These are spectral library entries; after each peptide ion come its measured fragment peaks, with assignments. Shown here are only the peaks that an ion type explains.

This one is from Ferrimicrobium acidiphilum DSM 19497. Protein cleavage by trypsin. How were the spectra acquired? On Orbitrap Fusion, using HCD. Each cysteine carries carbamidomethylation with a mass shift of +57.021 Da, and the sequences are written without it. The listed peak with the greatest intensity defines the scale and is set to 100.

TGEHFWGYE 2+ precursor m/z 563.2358
110.072	4	Imm-H
120.081	9	Imm-F
130.050	16	y1-H2O
136.076	59	Imm-Y
148.060	65	y1
311.125	18	y2
425.180	15	b4
480.704	10	b8-H2O(2+)
572.249	16	b5
758.331	18	b6
797.336	13	b7-H2O
815.350	100	b7
950.416	22	a8
978.414	47	b8
Probability correct: 99%